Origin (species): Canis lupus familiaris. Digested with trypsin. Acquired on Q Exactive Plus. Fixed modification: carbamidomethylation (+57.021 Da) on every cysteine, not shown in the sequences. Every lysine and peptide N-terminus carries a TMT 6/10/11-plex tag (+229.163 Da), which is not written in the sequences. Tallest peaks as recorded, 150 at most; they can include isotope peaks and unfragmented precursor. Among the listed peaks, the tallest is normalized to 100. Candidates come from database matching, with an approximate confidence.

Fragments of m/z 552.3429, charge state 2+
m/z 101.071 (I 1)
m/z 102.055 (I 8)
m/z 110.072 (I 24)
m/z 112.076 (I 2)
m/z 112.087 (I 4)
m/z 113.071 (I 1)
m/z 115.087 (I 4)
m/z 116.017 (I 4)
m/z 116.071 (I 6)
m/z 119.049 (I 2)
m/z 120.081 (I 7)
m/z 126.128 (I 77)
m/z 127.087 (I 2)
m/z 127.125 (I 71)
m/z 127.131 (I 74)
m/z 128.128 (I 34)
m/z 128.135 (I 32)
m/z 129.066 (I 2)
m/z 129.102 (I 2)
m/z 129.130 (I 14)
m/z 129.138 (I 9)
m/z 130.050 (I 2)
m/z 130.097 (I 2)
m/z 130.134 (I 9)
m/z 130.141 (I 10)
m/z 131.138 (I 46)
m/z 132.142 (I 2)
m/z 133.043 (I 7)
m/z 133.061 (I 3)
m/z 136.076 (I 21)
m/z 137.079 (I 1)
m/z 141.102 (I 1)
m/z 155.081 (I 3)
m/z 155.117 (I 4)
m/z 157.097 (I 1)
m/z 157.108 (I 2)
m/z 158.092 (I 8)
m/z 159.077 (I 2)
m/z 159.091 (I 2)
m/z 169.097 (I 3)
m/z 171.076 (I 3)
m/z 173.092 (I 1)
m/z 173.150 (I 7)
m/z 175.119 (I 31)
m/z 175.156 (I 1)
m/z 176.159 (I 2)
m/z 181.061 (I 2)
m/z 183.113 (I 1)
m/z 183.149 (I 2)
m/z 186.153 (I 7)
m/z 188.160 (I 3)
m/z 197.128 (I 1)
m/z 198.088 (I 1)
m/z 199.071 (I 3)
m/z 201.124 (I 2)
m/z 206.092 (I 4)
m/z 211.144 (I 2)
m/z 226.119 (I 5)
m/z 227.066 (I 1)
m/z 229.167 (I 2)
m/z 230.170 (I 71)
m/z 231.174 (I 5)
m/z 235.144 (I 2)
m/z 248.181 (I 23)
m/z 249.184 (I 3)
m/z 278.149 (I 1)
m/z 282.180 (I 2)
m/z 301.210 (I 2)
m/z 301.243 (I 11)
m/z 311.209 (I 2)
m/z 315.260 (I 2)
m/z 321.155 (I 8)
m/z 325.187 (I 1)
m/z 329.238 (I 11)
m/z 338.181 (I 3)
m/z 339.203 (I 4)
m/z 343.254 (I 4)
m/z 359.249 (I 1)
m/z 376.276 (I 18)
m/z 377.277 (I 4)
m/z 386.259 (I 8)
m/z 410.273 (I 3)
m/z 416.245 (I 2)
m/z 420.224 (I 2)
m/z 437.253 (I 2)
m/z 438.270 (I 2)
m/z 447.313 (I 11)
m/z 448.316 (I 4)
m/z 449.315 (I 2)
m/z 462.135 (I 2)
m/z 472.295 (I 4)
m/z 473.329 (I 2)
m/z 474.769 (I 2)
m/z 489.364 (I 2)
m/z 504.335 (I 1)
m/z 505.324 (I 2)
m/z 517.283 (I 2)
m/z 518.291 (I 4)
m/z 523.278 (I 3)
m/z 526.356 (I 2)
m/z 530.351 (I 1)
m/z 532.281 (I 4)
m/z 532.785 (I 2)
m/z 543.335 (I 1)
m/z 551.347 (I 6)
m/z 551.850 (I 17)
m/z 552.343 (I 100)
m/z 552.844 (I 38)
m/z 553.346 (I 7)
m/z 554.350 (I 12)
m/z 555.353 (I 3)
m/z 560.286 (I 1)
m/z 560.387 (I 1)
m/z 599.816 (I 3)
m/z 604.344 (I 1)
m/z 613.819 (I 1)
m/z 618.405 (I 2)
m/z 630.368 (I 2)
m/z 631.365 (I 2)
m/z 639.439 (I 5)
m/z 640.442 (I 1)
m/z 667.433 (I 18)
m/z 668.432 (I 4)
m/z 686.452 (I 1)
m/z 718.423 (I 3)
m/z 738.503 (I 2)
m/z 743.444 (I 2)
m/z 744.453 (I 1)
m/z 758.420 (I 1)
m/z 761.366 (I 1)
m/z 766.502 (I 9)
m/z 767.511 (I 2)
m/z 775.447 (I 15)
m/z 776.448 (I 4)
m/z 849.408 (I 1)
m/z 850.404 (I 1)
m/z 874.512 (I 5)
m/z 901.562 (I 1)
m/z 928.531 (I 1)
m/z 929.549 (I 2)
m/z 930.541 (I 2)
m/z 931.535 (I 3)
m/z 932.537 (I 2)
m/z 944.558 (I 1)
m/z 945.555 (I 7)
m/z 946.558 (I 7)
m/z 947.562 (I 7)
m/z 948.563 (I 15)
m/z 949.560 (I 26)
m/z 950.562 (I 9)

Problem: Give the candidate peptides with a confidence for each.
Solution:
- VGPALVYR (confidence 0.99)

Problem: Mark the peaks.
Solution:
112.087 imm(R-NH3)
126.128 reporter ion
127.125 reporter ion
127.131 reporter ion
128.128 reporter ion
128.135 reporter ion
129.130 reporter ion
129.138 reporter ion
130.134 reporter ion
130.141 reporter ion
131.138 reporter ion
132.142 reporter ion 13C
136.076 imm(Y)
137.079 imm(Y) 13C
157.108 y1-H2O
158.092 y1-NH3
175.119 y1
226.119 internal GPA
230.170 tag ion
231.174 tag ion 13C
282.180 internal PAL
301.243 a1
321.155 y2-NH3
329.238 b1
338.181 y2
339.203 internal GPAL
386.259 b2
420.224 y3-NH3
437.253 y3
526.356 a4
543.335 p-H2O²⁺
552.343 p²⁺
552.844 p²⁺ 13C
553.346 p²⁺ 13C2
554.350 b4
555.353 b4 13C
604.344 y5-NH3
639.439 a5
640.442 a5 13C
667.433 b5
668.432 b5 13C
718.423 y6
738.503 a6
758.420 y7-NH3
766.502 b6
767.511 b6 13C
775.447 y7
776.448 y7 13C

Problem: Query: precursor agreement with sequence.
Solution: Calculation gives m/z 552.3424, hence an error of +1.0 ppm.